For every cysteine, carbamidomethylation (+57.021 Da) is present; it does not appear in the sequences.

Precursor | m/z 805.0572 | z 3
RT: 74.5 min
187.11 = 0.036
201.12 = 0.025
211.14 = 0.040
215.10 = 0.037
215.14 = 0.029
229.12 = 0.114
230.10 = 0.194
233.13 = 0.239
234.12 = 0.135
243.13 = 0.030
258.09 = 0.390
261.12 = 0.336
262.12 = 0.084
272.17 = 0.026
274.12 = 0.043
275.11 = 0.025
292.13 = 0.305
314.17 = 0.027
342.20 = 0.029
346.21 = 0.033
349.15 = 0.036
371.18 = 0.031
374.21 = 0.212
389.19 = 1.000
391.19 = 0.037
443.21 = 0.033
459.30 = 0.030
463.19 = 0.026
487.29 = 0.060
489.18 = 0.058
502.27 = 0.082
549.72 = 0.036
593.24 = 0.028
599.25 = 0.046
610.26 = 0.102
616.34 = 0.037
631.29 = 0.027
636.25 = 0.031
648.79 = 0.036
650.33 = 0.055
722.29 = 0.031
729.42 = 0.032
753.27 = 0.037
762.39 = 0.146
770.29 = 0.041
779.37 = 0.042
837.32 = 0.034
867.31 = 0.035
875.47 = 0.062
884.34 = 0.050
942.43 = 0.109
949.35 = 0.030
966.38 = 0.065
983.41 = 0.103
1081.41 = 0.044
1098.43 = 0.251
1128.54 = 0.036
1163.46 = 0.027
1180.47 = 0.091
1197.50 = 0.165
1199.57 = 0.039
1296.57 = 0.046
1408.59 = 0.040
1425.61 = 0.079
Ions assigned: y(2) (292.13), y(3) (389.19), y(4) (502.27), y(6) (762.39), y(7) (875.47), b(2) (262.12), b(3) (349.15), b(4) (463.19), b(5) (610.26), b(6) (770.29), b(7) (884.34), b(8) (983.41), b(9) (1098.43), b(10) (1197.50), b(11) (1296.57), b(12) (1425.61), y(2)-H2O (274.12), y(3)-H2O (371.18), b(5)-NH3 (593.24), b(6)-NH3 (753.27), b(7)-NH3 (867.31), b(8)-NH3 (966.38), b(9)-NH3 (1081.41), b(10)-NH3 (1180.47), b(12)-NH3 (1408.59), a(2) (234.12), internal-VD-CO (187.11), internal-VE-CO (201.12), internal-LP (211.14), internal-VD (215.10), internal-EI-CO (215.14), internal-VE (229.12), internal-PC-CO (230.10), internal-PY-CO (233.13), internal-EI (243.13), internal-PC (258.09), internal-PY (261.12), internal-VDV (314.17), internal-VEI (342.20), internal-LPY (374.21), internal-DVVE (443.21), internal-ILPY (487.29), internal-CNVD (489.18), internal-PYLPC (631.29)
Rank 1: NFSNFCNVDVVEILPYLPCL
Assignment confidence: 0.99
Alternatives: nothing close
Modified residues: only the fixed ones
Molecular formula: C110H165N25O32S2
Calculated monoisotopic mass: 2412.1494 Da
Matched intensity: 87%
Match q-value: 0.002
Protein match: Mitochondrial antiviral-signaling protein (MAVS, Q7Z434)
Protein positions: 15-34
Precursor neutral mass: 2412.150 Da
Stretches of unproven order: N1-F2, P15-Y16, C19-L20

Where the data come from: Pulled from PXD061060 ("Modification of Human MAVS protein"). The sample analysed here came from Homo sapiens. Conditions of this sample: strain: HEK293; material: immunoprecipitated MAVS protein gel band; genotype: MAVS overexpression (plasmid transfection); time: 24 h after transfection; extract: MAVS immunoprecipitation, in-gel trypsin digest. Proteins were cut into peptides with trypsin. Acquisition details: instrument Orbitrap Exploris 480, fragmentation HCD.